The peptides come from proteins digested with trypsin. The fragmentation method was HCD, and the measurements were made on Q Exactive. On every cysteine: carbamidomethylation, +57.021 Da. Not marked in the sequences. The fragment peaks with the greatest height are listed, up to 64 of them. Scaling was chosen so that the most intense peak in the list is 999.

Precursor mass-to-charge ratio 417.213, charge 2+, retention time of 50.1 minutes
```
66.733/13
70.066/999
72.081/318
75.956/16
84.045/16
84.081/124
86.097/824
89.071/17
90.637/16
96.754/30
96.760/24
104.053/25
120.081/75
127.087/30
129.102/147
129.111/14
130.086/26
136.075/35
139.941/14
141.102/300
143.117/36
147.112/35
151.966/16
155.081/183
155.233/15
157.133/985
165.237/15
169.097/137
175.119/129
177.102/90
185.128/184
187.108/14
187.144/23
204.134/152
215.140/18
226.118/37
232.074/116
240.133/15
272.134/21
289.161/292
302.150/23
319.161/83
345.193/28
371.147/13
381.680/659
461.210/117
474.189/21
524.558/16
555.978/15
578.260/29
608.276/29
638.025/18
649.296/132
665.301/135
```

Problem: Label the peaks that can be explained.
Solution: 147.112 = y1 +K; 204.134 = y2 +G; 319.161 = y3 +D; 578.260 = y5 +CV; 649.296 = y6 +A; 185.128 = b2 +AI; 129.102 = y1-18; 130.086 = y1-17; 187.108 = y2-17; 157.133 = a2; 232.074 = AC internal; 72.081 = imm V; 84.081 = imm K-17; 86.097 = imm L/I

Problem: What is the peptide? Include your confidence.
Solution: AIACVDGK
Posterior probability: 98%
Runners-up: nothing close
Another precursor seems to contribute: APGFGDNR [z=2] - 169.097 = b2; 175.119 = y1; 226.118 = b3; 289.161 = y2; 461.210 = y4; 608.276 = y5; 665.301 = y6